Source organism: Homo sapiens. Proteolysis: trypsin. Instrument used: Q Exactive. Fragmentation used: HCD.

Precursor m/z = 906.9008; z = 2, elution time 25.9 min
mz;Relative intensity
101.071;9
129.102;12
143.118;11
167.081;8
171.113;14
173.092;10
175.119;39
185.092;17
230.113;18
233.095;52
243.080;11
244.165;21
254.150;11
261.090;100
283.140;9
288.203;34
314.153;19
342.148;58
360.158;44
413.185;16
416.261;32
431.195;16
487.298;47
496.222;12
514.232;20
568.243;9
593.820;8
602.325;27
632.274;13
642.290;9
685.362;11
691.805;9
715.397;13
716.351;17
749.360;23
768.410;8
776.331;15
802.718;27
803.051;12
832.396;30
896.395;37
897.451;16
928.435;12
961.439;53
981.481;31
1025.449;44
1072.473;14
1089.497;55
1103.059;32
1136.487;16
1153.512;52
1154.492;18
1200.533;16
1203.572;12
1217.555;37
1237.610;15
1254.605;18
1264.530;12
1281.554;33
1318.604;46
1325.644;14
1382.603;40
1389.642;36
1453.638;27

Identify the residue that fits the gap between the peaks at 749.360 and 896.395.
That is a gap of 147.035, so it matches methionine (M) with oxidation (residue mass 147.035).

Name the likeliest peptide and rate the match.
  EMVATQQEM(ox)M(ox)DAQLR, probability 99%

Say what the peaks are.
m/z 261.090: b2
m/z 342.148: b3-18
m/z 1089.497: y9-64
m/z 961.439: y8-64
m/z 233.095: a2
m/z 487.298: y4
m/z 1318.604: y11-64
m/z 360.158: b3
m/z 1382.603: y11
m/z 175.119: y1
m/z 1217.555: y10-64
m/z 896.395: y7
m/z 1389.642: y12-64
m/z 288.203: y2
m/z 1281.554: y10
m/z 416.261: y3
m/z 832.396: y7-64
m/z 1453.638: y12
m/z 602.325: y5
m/z 749.360: y6
m/z 514.232: b5-18
m/z 230.113: int. TQ
m/z 413.185: b4-18
m/z 431.195: b4
m/z 171.113: int. VA
m/z 632.274: y10-18^2+
m/z 1264.530: y10-17
m/z 243.080: b2-18
m/z 685.362: y6-64
m/z 143.118: int. VA-28
m/z 173.092: int. AT
m/z 691.805: y11^2+
m/z 642.290: b6-18
m/z 568.243: y9-18^2+
m/z 101.071: Q immonium

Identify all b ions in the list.
b2, b3 and b4.

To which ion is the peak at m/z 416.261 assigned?
m/z 416.261 is y3: the last 3 residues (QLR), charge 1+.